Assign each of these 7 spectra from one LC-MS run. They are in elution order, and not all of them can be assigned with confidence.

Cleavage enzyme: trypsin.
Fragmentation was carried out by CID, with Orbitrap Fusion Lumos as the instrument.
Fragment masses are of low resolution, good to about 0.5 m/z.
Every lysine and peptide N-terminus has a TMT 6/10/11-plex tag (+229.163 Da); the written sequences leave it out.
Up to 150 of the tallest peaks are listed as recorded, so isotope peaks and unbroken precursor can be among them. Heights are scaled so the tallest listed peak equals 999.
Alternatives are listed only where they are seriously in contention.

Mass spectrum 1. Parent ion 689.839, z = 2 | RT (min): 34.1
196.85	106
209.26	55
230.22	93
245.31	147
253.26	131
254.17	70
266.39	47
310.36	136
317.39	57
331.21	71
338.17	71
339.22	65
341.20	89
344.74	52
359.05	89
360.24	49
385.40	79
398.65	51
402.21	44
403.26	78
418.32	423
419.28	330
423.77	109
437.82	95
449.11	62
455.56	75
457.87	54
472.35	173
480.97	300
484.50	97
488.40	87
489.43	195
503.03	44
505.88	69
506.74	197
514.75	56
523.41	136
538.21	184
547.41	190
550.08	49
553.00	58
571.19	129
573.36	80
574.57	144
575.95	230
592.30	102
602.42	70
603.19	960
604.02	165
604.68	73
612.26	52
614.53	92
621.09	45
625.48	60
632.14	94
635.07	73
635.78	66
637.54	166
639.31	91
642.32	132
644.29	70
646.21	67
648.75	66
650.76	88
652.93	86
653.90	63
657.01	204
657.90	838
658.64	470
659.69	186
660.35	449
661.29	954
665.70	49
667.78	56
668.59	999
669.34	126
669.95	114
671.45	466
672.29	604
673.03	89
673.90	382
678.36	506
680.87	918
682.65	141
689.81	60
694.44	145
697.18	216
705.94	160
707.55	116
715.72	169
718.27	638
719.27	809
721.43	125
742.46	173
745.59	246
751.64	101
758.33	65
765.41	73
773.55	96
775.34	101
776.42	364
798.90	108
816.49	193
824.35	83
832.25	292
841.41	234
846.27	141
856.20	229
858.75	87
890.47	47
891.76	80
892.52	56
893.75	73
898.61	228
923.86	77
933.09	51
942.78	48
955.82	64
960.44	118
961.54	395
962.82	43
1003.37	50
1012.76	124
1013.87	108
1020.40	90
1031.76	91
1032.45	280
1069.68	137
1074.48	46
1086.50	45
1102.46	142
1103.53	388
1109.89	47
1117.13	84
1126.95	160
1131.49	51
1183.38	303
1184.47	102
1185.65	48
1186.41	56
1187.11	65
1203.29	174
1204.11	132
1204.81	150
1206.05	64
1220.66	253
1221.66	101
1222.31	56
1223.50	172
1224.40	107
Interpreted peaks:
418.32	y4
547.41	y5 +E
660.35	y6 +I
775.34	y7 +D
890.47	y8 +D
359.05	b1 +E
488.40	b2 +E
603.19	b3 +D
718.27	b4 +D
960.44	b6 +IE
1102.46	b8 +AA
758.33	y7-NH3
331.21	a1
604.02	b3 M+1
Likeliest peptide: EEDDIEAATR via the M+1 peak [very high]

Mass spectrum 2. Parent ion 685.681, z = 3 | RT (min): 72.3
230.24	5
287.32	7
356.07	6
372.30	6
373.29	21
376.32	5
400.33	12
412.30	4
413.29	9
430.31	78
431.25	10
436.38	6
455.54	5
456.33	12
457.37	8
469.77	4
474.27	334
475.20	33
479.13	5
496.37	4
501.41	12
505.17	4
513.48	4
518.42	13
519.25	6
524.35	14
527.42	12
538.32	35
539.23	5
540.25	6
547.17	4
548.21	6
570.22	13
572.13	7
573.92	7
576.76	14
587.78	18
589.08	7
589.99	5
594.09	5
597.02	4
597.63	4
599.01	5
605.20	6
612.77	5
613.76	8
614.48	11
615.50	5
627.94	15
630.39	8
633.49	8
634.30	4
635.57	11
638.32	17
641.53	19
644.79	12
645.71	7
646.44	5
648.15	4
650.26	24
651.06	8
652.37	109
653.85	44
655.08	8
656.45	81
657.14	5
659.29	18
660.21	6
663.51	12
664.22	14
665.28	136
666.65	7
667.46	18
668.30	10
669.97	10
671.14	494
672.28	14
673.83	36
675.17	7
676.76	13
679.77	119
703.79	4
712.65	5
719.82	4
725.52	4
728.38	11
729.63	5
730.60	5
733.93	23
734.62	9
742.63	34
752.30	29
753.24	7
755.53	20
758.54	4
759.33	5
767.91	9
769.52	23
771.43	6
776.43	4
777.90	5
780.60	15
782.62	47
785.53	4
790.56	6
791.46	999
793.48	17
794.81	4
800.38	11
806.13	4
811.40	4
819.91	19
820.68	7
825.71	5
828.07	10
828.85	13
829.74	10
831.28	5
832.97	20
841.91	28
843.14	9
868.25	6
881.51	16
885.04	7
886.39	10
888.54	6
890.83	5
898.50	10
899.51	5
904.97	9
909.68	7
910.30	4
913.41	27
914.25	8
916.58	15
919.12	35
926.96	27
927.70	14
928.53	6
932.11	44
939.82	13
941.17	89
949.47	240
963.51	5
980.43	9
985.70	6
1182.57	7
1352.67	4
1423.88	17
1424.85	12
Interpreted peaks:
373.29	y3 +PTR
474.27	y4 +T
752.30	y6 +YD
652.37	b10++
733.93	b11++ +Y
791.46	b12++ +D
841.91	b13++ +T
941.17	b15++ +PT
782.62	b12-H2O++
932.11	b15-H2O++
679.77	p-H2O+++
475.20	y4 M+1
753.24	y6 M+1
Likeliest peptide: GITINTSHVEYDTPTR and a sodium ion in place of a proton (+21.982 Da), position not fixed by the fragments [high]

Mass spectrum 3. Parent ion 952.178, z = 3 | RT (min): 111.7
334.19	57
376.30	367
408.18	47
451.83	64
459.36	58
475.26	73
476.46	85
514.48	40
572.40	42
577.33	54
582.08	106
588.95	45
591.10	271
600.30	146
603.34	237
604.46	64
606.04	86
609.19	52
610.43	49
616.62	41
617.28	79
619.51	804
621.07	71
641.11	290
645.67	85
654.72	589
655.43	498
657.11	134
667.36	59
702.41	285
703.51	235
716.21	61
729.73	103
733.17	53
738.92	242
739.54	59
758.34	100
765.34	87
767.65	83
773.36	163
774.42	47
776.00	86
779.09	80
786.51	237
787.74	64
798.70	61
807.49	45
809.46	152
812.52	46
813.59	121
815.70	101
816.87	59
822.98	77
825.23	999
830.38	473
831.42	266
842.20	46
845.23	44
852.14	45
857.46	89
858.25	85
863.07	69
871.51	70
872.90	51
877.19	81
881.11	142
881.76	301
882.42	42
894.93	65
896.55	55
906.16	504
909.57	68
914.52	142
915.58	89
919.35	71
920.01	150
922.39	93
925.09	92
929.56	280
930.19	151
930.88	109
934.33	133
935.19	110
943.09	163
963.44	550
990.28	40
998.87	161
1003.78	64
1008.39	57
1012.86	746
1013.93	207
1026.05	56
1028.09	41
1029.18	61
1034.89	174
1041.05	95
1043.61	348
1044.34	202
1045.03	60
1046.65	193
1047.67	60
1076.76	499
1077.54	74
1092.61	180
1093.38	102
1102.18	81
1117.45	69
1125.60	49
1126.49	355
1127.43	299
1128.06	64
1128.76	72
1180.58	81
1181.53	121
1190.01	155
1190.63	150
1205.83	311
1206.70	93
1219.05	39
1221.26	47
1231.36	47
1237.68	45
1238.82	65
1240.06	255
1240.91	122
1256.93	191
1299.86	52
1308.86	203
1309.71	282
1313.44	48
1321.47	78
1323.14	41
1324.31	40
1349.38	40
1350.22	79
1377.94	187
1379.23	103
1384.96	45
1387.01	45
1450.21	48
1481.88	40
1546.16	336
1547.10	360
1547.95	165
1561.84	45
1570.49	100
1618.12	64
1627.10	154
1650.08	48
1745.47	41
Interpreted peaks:
376.30	y1 +K
475.26	y2 +V
603.34	y3 +Q
702.41	y4 +V
830.38	y5 +Q
929.56	y6 +V
1092.61	y7 +Y
1205.83	y8 +L
1377.94	y10 +GD
1546.16	y12 +PA
773.36	y12++
809.46	y13++ +A
906.16	y15++ +HG
1034.89	y18++ +AGE
600.30	b4
786.51	b6 +GE
857.46	b7 +A
914.52	b8 +G
1043.61	b9 +E
1180.58	b10 +H
591.10	b10++
1237.68	b11 +G
619.51	b11++
654.72	b12++ +A
738.92	b14++ +PA
767.65	b15++ +G
825.23	b16++ +D
881.76	b17++ +L
963.44	b18++ +Y
1012.86	b19++ +V
1076.76	b20++ +Q
1126.49	b21++ +V
1190.01	b22++ +Q
1240.06	b23++ +V
812.52	y5-H2O
813.59	y5-NH3
896.55	b8-H2O
604.46	y3 M+1
831.42	y5 M+1
915.58	b8 M+1
1206.70	y8 M+1
1547.10	y12 M+1
Likeliest peptide: LAGEGEAGEHGAPAGDLYVQVQVK via the M+1 peak [very high]

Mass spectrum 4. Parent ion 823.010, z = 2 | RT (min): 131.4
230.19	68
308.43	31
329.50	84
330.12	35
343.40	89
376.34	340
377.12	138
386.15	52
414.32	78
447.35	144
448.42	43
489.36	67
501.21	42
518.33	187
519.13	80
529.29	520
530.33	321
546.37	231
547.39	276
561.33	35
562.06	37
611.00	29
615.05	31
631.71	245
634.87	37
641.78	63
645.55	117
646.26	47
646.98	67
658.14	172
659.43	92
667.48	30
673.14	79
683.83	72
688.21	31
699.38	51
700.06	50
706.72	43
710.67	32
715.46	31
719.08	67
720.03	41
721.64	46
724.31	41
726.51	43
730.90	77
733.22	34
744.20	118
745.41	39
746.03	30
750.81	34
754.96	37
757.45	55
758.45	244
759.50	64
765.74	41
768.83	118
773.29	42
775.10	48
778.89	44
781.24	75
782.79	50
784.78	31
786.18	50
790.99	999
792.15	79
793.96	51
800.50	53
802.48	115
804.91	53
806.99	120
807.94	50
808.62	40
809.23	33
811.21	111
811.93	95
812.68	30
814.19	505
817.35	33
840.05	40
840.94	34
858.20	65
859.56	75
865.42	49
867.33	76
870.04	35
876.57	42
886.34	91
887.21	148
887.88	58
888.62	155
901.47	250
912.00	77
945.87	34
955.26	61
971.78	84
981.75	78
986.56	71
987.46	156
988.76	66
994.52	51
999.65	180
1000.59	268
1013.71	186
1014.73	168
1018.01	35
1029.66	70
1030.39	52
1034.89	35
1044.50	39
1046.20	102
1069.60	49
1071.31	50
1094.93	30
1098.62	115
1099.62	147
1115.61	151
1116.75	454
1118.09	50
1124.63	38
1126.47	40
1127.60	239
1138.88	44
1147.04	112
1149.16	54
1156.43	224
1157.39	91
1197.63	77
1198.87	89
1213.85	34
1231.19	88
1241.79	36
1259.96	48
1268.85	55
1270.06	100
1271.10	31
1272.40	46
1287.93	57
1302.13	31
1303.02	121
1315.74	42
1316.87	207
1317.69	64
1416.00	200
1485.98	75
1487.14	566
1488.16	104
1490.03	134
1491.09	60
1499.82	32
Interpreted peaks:
376.34	y1 +K
447.35	y2 +A
518.33	y3 +A
859.56	y6 +N[Deamidated]II
1029.66	y8 +GL
1116.75	y9 +S
343.40	b1 +L
414.32	b2 +A
529.29	b3 +D
901.47	b7
1127.60	b9 +II
726.51	y5-H2O
758.45	a6
1241.79	a11
814.19	p-H2O++
448.42	y2 M+1
519.13	y3 M+1
Likeliest peptide: LADSGLN[Deamidated]IIAAK [moderate] / LADSGLNIIAAK via the M+1 peak [very low]
The extra dalton could be deamidation or an isotope peak.

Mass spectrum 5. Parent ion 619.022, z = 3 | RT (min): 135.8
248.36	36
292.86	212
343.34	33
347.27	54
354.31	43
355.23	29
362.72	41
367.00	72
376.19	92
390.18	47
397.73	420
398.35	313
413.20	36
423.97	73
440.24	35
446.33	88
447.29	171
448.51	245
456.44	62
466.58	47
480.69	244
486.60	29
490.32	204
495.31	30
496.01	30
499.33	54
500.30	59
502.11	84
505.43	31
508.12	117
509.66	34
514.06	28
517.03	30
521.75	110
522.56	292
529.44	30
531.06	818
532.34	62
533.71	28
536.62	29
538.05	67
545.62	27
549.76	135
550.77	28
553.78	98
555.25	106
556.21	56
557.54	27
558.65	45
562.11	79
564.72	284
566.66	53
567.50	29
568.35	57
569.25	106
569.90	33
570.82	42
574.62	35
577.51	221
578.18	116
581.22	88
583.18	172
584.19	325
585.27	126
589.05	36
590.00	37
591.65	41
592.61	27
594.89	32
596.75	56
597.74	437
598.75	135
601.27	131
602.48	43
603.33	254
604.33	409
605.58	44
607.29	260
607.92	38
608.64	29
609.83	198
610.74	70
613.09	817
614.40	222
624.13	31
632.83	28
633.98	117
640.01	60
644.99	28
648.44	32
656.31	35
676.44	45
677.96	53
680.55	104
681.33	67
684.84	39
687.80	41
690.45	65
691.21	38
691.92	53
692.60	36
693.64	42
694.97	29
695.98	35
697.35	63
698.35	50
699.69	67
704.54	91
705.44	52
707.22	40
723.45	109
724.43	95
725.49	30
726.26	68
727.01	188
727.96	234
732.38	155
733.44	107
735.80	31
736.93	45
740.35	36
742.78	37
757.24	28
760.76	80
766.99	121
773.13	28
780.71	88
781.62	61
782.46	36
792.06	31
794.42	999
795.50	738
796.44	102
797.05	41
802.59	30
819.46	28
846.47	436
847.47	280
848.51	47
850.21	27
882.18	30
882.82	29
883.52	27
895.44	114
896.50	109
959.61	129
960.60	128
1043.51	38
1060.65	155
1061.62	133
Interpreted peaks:
376.19	y3 +NSR
447.29	y4 +A
584.19	y5 +H
697.35	y6 +L
794.42	y7 +P
397.73	y7++
895.44	y8 +T
448.51	y8++
603.33	b3 +ILF
732.38	b4 +E
846.47	b5 +N
959.61	b6 +L
1060.65	b7 +T
531.06	b7++
704.54	b10++ +PLH
613.09	p-H2O+++
585.27	y5 M+1
847.47	b5 M+1
1061.62	b7 M+1
Likeliest peptide: ILFENLTPLHANSR via the M+1 peak [very high]

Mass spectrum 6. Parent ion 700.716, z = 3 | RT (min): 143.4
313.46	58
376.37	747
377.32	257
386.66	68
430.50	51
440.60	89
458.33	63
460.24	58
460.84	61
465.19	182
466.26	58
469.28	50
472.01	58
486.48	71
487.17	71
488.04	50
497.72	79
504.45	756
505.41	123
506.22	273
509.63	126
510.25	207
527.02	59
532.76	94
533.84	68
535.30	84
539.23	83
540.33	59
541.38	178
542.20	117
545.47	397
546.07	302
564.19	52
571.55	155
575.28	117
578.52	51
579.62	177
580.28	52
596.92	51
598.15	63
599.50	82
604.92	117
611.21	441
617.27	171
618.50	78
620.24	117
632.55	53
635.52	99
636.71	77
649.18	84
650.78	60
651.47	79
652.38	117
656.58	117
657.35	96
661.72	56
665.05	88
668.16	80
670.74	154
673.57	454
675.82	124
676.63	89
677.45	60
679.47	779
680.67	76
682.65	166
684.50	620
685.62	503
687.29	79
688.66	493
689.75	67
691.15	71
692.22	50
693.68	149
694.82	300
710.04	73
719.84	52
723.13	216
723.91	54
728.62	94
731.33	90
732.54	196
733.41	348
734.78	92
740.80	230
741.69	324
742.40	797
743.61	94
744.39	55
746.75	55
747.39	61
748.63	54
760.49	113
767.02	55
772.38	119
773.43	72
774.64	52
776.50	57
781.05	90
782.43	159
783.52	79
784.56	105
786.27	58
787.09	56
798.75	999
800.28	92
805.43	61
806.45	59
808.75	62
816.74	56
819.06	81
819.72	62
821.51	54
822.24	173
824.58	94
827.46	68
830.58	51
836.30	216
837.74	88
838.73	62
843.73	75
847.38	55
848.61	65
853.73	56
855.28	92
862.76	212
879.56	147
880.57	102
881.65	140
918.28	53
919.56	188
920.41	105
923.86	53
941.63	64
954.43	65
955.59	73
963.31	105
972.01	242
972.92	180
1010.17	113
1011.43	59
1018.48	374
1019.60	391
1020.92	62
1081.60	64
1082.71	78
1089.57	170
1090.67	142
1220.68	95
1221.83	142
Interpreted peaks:
376.37	y1 +K
504.45	y2 +Q
732.54	y4 +DL
879.56	y5 +M[Oxidation]
1081.60	y7 +AM
541.38	y7++
772.38	b5
919.56	b6 +F
1018.48	b7 +V
1089.57	b8 +A
545.47	b8++
1220.68	b9 +M
611.21	b9++
684.50	b10++ +M[Oxidation]
741.69	b11++ +D
798.75	b12++ +L
862.76	b13++ +Q
599.50	y3-H2O
694.82	p-H2O+++
377.32	y1 M+1
505.41	y2 M+1
773.43	b5 M+1
880.57	y5 M+1
920.41	b6 M+1
1090.67	b8 M+1
Likeliest peptide: LVSNEFVAMM[Oxidation]DLQK via the M+1 peak [very high]

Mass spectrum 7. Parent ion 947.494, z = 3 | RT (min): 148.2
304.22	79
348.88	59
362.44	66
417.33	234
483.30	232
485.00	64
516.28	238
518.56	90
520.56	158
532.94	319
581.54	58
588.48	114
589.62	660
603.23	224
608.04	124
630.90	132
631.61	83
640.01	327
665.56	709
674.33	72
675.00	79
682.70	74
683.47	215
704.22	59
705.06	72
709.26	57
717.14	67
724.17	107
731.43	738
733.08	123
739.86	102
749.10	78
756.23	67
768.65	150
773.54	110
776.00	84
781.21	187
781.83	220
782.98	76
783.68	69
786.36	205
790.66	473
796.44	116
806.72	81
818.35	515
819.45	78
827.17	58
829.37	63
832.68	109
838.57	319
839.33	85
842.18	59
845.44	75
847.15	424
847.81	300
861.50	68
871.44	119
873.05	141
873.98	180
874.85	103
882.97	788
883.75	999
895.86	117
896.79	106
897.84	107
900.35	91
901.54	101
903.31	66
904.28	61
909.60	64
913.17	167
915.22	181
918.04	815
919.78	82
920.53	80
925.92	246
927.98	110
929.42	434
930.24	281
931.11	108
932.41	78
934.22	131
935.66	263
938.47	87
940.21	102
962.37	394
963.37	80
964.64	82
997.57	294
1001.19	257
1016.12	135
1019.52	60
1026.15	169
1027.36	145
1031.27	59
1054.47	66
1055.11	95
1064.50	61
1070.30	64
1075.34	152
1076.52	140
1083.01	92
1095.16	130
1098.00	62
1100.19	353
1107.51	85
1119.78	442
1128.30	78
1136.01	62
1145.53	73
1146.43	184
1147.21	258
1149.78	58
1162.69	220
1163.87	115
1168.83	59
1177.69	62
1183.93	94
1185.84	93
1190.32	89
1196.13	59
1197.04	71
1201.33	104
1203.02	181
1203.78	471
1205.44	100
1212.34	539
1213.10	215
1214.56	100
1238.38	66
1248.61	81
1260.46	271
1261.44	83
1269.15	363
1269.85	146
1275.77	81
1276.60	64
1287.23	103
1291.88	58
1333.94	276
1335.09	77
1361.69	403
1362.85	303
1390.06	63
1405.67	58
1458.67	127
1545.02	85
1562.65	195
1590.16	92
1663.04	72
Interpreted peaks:
304.22	y2 +ER
417.33	y3 +I
516.28	y4 +V
603.23	y5 +S
962.37	y8 +DDE
1146.43	y10 +AL
631.61	y11++ +N[Deamidated]
1562.65	y14 +SLT
832.68	y15++ +T
938.47	y17++ +VI
483.30	b6++
1064.50	b7 +V
532.94	b7++
1177.69	b8 +I
589.62	b8++
640.01	b9++ +T
683.47	b10++ +S
739.86	b11++ +L
790.66	b12++ +T
883.75	b14++ +N[Deamidated]A
940.21	b15++ +L
997.57	b16++ +D
1055.11	b17++ +D
1119.78	b18++ +E
1269.15	b21++ +SVI
1333.94	b22++ +E
829.37	y7-H2O
1203.78	b20-H2O++
847.81	b13++ or y7
963.37	y8 M+1
Likeliest peptide: NNEHIQVITSLTN[Deamidated]ALDDESVIER [moderate] / NNEHIQVITSLTNALDDESVIER via the M+1 peak [very low]
The extra dalton could be deamidation or an isotope peak.